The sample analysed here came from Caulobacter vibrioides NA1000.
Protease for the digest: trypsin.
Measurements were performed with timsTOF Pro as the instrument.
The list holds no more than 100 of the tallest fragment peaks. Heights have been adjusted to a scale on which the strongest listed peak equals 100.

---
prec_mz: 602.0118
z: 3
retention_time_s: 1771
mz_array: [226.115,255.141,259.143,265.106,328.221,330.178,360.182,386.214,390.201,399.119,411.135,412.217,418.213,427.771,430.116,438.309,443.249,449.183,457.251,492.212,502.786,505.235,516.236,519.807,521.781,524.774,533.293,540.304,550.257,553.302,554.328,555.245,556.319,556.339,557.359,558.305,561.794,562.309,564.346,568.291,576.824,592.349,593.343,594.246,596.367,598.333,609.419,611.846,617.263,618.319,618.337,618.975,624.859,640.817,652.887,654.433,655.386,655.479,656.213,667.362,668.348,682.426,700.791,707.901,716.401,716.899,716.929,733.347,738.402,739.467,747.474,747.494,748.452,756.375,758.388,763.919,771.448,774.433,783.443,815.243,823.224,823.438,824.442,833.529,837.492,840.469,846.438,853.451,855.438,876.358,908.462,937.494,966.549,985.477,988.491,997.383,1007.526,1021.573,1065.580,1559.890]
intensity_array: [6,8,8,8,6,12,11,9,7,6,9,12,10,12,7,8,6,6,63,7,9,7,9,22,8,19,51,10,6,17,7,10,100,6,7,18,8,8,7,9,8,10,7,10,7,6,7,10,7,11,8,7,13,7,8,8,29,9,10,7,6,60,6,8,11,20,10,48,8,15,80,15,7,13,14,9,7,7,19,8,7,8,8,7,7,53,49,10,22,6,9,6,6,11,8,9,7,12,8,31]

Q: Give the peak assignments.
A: 255.141 y2-NH3; 386.214 y3; 412.217 y8-NH3++; 438.309 internal-KPLV; 457.251 y4; 502.786 b10-NH3++; 524.774 y10-NH3++; 533.293 y10++; 556.319 y5; 561.794 y11++; 624.859 b12++; 654.433 a6; 655.386 y6; 682.426 b6; 707.901 y14-NH3++; 716.401 y14++; 783.443 y7; 823.438 y8-NH3; 824.442 y8-NH3 isotope; 840.469 y8; 1021.573 b10; 1065.580 y10; 1559.890 y15

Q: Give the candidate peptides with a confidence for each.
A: MLKPLVGPQGQVVANPR, 99%

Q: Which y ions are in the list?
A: y3, y4, y5, y6, y7, y8, y10, y11, y14 and y15.

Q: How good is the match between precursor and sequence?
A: The expected m/z is 602.0136, making the error -3.0 ppm.